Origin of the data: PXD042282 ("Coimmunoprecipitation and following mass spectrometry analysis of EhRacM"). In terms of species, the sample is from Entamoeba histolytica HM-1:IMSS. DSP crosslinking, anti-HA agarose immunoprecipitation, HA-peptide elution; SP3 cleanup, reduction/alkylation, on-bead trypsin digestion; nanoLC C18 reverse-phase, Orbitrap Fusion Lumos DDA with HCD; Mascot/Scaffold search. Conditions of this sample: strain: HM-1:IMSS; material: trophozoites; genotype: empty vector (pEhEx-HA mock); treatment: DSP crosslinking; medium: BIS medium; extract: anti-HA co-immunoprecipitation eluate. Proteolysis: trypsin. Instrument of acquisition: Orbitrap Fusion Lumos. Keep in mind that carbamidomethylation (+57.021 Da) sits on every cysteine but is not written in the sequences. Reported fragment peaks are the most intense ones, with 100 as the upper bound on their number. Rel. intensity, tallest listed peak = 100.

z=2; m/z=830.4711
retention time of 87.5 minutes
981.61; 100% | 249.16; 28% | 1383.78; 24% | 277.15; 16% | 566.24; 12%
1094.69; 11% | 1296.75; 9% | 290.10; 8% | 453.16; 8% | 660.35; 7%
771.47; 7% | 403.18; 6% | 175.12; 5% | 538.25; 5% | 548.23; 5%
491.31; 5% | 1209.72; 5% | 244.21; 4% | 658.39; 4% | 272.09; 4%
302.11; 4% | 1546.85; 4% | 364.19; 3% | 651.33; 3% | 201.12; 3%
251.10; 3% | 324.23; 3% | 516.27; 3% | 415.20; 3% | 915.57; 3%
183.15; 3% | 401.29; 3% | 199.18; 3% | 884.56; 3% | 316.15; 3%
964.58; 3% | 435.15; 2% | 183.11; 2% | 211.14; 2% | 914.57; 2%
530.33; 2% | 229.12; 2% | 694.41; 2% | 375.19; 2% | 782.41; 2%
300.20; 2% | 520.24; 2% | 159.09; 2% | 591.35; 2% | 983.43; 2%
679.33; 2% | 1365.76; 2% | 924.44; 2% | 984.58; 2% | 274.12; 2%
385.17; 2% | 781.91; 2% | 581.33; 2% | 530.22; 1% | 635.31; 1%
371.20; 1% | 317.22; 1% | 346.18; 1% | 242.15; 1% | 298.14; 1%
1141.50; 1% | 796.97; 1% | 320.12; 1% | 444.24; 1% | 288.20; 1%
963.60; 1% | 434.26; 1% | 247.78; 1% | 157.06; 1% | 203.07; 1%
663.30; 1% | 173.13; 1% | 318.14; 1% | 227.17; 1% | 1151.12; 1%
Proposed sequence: IYSSDIPILQELIR
Estimated probability: 0.99
PTMs: none
Elemental formula: C76H126N18O23
Theoretical neutral mass: 1658.9243 Da
Precursor error: +2.0 ppm
Share of listed intensity explained: 82%
Cleavages seen: 13 of 13
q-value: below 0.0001
Protein match: UDP-glucose:glycoprotein glucosyltransferase, putative (EHI_015280, C4M0W6)
Position in protein: 536-549
Labelled peaks: 175.12 is y1 | 288.20 is y2 | 401.29 is y3 | 530.33 is y4 | 658.39 is y5 | 771.47 is y6 | 884.56 is y7 | 981.61 is y8 | 491.31 is y8(2+) | 1094.69 is y9 | 1209.72 is y10 | 1296.75 is y11 | 1383.78 is y12 | 1546.85 is y13 | 277.15 is b2 | 364.19 is b3 | 566.24 is b5 | 679.33 is b6 | 963.60 is y8-H2O | 964.58 is y8-NH3 | 1365.76 is y12-H2O | 346.18 is b3-H2O | 548.23 is b5-H2O | 249.16 is a2 | 538.25 is a5 | 651.33 is a6 | 183.15 is internal-IP-CO | 199.18 is internal-IL-CO | 201.12 is internal-DI-CO | 203.07 is internal-SD | 211.14 is internal-IP | 227.17 is internal-IL | 229.12 is internal-DI | 242.15 is internal-LQ | 251.10 is internal-YS | 272.09 is internal-SSD-H2O | 290.10 is internal-SSD | 298.14 is internal-SDI-H2O | 316.15 is internal-SDI | 324.23 is internal-IPI | 371.20 is internal-LQE | 403.18 is internal-SSDI | 453.16 is internal-YSSD | 581.33 is internal-PILQE | 694.41 is internal-PILQEL